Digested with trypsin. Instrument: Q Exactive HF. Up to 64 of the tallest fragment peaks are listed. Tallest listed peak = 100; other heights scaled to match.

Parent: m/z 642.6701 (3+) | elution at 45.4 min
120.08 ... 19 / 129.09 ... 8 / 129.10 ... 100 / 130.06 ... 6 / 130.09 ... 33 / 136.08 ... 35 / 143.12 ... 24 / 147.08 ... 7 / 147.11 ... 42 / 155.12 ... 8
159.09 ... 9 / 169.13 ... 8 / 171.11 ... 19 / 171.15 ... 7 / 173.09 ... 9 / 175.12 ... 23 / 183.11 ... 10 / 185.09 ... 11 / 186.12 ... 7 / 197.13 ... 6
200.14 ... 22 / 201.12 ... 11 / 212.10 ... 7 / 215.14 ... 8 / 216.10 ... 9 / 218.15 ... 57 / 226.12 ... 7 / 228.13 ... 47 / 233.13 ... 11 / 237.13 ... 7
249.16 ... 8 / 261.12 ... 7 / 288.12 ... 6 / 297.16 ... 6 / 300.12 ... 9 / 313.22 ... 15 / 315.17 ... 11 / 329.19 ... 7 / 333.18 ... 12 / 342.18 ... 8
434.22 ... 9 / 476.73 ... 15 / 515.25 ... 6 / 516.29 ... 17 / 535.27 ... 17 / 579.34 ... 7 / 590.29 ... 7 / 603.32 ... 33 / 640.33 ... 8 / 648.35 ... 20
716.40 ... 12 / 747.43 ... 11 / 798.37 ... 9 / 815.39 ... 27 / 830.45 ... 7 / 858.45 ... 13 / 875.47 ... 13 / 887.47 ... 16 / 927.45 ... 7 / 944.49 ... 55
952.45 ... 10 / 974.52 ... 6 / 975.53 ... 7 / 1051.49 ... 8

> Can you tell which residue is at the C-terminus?
Lysine, symbol K.

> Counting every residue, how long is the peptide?
It contains 18 residues.

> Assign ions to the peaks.
- y1, 147.11
- y2, 218.15
- y3, 333.18
- y4, 434.22
- y5, 535.27
- y6, 648.35
- y7, 747.43
- b2, 186.12
- b8, 815.39
- b9, 952.45
- b9^2, 476.73
- b11^2, 590.29
- y1-H2O, 129.10
- y1-NH3, 130.09
- y2-H2O, 200.14
- y2-NH3, 201.12
- y3-H2O, 315.17
- y8-NH3, 858.45
- int DAT, 288.12

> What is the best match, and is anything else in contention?
1) KGDATNLDHVQVLTTDAK, probability 0.99

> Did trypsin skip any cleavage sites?
Number missed: 1, directly after K1.

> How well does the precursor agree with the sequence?
Calculated m/z: 642.6691; error: +1.6 ppm.

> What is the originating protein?
Extracellular matrix protein, putative (AFUA_8G05410, Q4WC79, Aspergillus fumigatus), residues 56 to 73.

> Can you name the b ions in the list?
b2, b8, b9 and b11.